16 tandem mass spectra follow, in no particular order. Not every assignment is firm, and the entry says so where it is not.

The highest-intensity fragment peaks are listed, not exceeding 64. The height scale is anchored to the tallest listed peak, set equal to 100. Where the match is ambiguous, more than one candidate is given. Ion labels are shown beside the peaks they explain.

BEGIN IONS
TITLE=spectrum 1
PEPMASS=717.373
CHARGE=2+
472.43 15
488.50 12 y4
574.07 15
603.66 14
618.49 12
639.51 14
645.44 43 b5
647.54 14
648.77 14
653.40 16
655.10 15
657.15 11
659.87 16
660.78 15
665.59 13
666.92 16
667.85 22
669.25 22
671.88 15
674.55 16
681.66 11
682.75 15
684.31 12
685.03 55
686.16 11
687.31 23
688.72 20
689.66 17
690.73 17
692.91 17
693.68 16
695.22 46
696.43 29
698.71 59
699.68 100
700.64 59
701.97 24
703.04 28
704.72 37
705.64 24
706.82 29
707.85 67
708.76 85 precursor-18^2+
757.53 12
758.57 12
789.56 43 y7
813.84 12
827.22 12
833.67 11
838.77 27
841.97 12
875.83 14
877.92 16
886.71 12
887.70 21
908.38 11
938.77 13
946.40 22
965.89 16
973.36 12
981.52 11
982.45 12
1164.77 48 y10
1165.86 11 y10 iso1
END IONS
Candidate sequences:
1. LRPYDTAEALER: 90%
Monoisotopic mass: 1432.7310 Da | Intensity explained: 16%

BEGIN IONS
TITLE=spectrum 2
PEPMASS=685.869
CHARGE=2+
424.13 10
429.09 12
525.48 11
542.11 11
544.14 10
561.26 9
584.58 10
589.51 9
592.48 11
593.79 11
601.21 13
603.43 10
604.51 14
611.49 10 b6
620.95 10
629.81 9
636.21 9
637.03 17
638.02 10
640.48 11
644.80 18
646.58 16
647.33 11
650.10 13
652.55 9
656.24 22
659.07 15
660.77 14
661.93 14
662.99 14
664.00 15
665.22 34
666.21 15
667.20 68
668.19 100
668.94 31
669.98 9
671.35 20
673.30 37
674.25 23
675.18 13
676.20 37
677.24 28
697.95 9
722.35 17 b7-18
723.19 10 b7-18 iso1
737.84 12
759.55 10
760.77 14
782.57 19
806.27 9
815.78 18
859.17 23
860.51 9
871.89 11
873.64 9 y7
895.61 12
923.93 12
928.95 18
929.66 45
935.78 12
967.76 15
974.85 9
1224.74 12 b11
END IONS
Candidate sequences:
1. AVQQAIEQVEQK: 90%
Monoisotopic mass: 1369.7201 Da | Intensity explained: 5%

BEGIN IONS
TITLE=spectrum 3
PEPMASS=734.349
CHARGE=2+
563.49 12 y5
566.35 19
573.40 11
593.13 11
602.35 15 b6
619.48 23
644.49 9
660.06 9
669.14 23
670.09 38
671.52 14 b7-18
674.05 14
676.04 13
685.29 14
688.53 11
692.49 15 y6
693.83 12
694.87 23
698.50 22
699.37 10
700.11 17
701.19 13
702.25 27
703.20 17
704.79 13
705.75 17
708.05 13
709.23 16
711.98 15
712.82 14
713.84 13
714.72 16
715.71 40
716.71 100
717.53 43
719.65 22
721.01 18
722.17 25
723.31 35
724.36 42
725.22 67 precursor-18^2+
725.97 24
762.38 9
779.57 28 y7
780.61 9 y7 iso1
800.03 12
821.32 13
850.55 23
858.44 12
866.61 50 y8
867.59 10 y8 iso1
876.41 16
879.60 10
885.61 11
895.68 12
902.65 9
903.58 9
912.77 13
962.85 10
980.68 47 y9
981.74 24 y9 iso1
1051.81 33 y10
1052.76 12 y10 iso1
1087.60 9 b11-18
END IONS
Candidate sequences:
1. TSDLANSSELSTSR: 90%
Monoisotopic mass: 1466.6849 Da | Intensity explained: 26%

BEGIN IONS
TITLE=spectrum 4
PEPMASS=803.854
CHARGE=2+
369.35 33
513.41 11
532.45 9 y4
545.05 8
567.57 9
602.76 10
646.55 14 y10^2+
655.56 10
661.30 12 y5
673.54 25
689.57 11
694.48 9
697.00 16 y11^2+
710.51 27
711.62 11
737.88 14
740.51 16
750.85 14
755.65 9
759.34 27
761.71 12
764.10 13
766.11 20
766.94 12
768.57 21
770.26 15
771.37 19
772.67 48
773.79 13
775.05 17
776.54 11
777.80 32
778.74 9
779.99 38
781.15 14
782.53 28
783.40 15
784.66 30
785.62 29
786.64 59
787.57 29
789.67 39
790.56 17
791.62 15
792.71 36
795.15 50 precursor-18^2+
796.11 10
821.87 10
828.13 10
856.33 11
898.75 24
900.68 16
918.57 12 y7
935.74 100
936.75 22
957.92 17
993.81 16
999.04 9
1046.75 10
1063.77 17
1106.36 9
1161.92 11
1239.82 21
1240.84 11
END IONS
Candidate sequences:
1. VDTMNQQEEEEVR: 90%
Monoisotopic mass: 1605.6941 Da | Intensity explained: 9%

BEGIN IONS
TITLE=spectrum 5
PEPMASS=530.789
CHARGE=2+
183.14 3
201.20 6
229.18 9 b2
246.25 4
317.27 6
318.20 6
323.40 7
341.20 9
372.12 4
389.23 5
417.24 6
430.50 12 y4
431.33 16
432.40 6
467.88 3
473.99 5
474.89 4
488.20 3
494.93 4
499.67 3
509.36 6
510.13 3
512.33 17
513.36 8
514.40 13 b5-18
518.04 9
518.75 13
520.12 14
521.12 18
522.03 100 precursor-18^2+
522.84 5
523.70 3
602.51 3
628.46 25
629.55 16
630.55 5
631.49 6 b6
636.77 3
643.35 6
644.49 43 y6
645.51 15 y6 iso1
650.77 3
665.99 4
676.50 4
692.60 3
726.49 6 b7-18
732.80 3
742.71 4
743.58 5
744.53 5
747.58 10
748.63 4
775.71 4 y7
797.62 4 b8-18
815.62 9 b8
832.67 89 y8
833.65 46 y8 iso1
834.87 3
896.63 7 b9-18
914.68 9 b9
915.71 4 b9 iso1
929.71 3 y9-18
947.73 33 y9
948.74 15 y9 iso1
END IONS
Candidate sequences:
1. IDGMDVLAVK: 99%
Monoisotopic mass: 1059.5634 Da | Intensity explained: 58%

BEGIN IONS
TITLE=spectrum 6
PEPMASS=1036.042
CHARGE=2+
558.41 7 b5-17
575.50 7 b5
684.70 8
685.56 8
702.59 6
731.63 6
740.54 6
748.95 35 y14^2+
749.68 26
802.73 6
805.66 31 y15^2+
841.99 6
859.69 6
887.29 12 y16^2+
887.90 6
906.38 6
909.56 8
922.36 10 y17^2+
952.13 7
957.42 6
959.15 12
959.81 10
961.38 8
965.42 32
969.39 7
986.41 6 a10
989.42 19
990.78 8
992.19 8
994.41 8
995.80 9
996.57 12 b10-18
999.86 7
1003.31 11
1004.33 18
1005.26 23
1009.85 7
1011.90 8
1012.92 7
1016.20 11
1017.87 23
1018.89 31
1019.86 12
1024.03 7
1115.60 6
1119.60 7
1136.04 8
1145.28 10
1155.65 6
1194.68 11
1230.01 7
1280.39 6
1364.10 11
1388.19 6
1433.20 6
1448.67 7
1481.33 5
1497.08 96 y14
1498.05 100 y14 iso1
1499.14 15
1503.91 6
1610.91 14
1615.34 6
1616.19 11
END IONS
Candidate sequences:
1. NLAYLPGGNNM[+15.9949]LLNINPAR: 90%
Monoisotopic mass: 2070.0680 Da | Intensity explained: 37%

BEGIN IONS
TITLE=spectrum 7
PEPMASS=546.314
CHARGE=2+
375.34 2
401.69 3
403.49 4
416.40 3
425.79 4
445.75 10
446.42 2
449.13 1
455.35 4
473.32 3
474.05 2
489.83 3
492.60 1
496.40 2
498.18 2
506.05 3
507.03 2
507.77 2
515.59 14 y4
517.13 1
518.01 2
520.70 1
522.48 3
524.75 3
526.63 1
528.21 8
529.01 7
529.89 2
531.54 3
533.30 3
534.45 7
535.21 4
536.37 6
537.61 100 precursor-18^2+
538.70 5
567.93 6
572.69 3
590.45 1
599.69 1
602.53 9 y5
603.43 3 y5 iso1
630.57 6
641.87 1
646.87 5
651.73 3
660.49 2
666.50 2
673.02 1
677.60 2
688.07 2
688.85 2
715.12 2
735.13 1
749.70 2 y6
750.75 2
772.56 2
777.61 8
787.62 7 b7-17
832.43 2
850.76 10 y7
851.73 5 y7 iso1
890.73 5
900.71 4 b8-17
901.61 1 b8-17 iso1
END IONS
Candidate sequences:
1. QITFSNIIR: 95%
Monoisotopic mass: 1090.6135 Da | Intensity explained: 48%

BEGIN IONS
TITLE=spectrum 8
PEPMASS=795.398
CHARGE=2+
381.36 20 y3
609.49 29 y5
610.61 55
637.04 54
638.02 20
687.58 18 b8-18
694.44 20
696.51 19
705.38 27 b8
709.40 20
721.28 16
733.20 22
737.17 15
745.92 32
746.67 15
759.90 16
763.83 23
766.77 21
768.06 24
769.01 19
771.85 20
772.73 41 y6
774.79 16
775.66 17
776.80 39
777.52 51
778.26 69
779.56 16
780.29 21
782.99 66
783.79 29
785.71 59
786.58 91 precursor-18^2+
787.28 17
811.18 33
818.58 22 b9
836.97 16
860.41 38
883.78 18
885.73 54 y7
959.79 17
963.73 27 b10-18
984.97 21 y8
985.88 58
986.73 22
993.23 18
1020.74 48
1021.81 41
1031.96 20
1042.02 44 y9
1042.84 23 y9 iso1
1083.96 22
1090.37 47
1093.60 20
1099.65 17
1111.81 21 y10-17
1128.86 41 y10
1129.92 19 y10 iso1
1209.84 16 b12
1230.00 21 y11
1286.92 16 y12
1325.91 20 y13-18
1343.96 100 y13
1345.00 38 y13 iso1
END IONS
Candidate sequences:
1. VM[+15.9949]GGTSGVLYDIFSK: 99%
Monoisotopic mass: 1588.7807 Da | Intensity explained: 36%

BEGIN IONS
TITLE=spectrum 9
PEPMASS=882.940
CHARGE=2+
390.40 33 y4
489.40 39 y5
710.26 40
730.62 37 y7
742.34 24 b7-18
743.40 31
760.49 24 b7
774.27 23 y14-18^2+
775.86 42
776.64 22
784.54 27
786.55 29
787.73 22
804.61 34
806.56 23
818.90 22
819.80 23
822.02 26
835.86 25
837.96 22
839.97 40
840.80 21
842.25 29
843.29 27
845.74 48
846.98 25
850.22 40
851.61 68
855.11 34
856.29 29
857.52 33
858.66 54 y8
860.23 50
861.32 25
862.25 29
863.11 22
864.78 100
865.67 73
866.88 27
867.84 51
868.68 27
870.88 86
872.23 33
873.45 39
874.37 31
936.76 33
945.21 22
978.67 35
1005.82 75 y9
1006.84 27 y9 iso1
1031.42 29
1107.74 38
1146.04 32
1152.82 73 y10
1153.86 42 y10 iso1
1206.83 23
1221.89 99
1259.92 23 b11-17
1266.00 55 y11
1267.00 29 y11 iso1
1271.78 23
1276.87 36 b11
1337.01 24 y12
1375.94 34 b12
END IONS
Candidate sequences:
1. AENNALM[+15.9949]FQQIVSGAR: 99%
Monoisotopic mass: 1763.8625 Da | Intensity explained: 28%

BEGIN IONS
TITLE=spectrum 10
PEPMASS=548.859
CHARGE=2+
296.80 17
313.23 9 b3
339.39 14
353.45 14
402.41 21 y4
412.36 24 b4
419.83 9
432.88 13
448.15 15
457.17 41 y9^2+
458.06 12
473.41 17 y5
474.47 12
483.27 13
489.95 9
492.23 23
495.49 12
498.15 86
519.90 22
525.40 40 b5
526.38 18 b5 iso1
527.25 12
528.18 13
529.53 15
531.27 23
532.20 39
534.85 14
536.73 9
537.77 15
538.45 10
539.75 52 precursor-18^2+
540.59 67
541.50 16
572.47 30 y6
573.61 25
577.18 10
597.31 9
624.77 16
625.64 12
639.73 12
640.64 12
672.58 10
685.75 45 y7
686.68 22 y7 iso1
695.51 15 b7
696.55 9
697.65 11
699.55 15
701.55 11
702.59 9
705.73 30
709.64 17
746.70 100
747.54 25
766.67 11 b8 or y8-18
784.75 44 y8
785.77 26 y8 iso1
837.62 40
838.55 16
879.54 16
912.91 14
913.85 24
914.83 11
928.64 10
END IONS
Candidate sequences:
1. IAQVIVAAIAK: 99%
Monoisotopic mass: 1095.7016 Da | Intensity explained: 30%

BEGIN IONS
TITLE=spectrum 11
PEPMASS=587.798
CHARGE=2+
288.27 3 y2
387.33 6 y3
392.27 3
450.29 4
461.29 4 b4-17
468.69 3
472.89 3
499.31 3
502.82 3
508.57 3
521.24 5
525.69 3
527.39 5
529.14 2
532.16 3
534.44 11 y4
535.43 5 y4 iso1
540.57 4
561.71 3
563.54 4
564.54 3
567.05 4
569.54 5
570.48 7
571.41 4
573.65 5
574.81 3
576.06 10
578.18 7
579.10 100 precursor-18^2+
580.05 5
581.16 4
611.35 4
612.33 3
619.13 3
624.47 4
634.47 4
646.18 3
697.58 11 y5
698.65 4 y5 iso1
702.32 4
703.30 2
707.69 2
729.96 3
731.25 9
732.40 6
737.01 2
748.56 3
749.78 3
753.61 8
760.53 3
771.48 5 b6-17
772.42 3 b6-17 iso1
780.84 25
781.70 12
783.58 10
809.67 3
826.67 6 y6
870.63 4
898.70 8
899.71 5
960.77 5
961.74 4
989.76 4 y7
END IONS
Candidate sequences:
1. QGYEYFVLR: 99%
Monoisotopic mass: 1173.5819 Da | Intensity explained: 39%

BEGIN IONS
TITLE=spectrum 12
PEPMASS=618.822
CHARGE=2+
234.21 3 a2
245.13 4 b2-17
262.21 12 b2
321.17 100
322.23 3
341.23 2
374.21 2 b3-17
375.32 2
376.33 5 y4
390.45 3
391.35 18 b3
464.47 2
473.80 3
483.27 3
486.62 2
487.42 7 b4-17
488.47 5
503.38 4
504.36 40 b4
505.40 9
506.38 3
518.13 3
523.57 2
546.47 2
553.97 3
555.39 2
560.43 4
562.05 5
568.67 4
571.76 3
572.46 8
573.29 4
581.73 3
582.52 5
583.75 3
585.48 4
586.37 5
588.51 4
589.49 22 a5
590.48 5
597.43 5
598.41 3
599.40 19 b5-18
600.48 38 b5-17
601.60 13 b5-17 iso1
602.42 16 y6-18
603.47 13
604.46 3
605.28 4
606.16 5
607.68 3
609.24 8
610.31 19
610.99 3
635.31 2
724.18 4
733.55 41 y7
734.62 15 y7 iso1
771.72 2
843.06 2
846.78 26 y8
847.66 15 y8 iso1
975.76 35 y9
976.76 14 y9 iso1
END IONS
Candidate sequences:
1. NFELLPFGSGR: 90%
2. NFELIPFGSGR: 10%
Mass alone cannot separate the I and L versions.
Monoisotopic mass: 1235.6299 Da | Intensity explained: 54%

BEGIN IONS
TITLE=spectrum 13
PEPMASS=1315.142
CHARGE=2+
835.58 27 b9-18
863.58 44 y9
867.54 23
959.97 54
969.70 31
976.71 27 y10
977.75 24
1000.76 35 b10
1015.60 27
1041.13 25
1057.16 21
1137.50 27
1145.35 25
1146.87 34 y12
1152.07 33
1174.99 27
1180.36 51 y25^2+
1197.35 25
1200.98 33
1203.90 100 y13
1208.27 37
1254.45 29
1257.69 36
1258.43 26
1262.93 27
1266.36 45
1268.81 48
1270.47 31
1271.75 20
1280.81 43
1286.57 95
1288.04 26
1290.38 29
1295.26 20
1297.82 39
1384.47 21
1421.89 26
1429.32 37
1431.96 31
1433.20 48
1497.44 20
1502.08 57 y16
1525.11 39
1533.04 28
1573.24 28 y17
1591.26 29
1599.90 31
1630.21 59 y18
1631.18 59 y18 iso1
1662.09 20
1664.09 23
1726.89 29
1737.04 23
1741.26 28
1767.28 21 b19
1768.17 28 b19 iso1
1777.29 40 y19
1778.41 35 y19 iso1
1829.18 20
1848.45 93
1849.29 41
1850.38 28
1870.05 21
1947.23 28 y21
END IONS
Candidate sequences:
1. GVNPDEAVAFGAAVQGGILSGEGGDDVK: 90%
Monoisotopic mass: 2628.2667 Da | Intensity explained: 30%

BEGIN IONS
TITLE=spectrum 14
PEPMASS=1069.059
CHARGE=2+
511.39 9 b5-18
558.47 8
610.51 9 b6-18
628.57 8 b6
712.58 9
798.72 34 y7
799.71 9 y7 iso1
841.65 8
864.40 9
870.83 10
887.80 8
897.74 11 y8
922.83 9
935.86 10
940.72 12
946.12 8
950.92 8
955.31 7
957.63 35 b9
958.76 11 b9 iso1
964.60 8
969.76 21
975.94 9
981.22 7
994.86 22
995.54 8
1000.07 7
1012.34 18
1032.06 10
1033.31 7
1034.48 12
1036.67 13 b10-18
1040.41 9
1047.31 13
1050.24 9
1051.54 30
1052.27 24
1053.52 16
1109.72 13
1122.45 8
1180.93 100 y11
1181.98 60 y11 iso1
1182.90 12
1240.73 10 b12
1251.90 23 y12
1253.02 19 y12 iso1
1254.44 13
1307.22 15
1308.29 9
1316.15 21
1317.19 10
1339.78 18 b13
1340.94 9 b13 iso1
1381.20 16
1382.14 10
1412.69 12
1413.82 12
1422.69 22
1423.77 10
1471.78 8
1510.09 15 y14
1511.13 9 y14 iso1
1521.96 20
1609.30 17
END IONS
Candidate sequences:
1. EGDNIVEEAPADVPSLLQLK: 90%
Monoisotopic mass: 2136.0950 Da | Intensity explained: 42%

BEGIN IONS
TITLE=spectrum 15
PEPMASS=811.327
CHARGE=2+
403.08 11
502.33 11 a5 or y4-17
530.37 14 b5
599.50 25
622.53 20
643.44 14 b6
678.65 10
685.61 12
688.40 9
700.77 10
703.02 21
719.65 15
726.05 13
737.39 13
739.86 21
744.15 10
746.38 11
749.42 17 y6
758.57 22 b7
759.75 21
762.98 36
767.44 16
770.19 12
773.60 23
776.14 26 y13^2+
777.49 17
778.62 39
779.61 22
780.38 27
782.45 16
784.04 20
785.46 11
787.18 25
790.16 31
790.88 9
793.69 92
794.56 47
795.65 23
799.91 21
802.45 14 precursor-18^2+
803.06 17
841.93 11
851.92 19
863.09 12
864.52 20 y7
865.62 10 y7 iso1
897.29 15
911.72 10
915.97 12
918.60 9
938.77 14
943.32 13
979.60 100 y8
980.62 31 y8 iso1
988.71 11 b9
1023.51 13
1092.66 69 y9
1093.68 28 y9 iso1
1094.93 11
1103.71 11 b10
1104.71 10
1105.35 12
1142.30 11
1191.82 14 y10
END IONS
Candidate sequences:
1. ADDEVLDDDDESQR: 99%
Monoisotopic mass: 1620.6387 Da | Intensity explained: 31%

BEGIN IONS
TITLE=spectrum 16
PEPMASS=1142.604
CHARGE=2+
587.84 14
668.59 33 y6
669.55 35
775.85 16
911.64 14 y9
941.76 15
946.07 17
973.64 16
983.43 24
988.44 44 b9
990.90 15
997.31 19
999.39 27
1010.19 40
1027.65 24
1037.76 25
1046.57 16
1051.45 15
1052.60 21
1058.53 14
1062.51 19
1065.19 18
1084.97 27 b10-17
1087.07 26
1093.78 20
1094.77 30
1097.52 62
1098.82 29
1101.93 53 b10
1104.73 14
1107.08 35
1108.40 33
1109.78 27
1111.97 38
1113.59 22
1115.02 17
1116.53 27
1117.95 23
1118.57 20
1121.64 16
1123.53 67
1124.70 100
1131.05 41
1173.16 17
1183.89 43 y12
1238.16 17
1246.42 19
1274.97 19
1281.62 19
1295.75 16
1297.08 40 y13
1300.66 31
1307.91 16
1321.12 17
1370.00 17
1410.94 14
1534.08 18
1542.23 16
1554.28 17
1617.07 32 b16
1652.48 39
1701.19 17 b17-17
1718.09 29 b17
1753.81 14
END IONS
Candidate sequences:
1. LIQDYGGQLLTGNSGVTPPTPR: 60%

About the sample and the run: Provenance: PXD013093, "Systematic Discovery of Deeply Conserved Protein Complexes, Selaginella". The sample analysed here came from Selaginella moellendorffii. Digestion protease: trypsin. Spectrometer: Orbitrap Fusion Lumos. Fragment masses are of low resolution, good to about 0.5 m/z.